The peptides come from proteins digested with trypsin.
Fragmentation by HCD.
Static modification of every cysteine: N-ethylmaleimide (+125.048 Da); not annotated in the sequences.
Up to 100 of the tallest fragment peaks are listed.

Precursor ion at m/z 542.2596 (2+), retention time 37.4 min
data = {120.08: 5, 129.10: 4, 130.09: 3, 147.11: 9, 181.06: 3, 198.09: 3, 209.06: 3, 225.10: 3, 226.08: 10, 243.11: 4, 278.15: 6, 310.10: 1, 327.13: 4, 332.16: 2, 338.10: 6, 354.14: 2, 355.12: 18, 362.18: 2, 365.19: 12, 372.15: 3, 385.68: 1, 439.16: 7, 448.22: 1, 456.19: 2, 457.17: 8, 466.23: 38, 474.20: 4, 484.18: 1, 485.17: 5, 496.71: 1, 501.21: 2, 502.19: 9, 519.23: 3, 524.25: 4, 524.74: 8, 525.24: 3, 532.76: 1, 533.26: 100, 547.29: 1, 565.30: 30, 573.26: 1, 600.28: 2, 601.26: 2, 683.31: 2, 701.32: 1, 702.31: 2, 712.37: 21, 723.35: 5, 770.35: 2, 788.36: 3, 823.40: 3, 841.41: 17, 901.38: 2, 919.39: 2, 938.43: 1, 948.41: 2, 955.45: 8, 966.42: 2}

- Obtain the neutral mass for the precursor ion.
  1082.505 Da, i.e. (m/z − 1.00728) × 2.

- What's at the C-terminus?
  That is lysine (K).

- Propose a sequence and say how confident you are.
  QNEFVTSMK
Posterior probability: 0.99

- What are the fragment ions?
  120.08,immonium F
129.10,y1-H2O
130.09,y1-NH3
147.11,y1
225.10,b2-H2O
226.08,b2-NH3
243.11,b2
278.15,y2
354.14,b3-H2O
355.12,b3-NH3
365.19,y3
372.15,b3
448.22,y4-H2O
466.23,y4
501.21,b4-H2O
502.19,b4-NH3
533.26,p-H2O^2
547.29,y5-H2O
565.30,y5
600.28,b5-H2O
601.26,b5-NH3
701.32,b6-H2O
702.31,b6-NH3
712.37,y6
788.36,b7-H2O
823.40,y7-H2O
841.41,y7
919.39,b8-H2O
938.43,y8-NH3
955.45,y8

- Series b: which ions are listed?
  b2 and b3.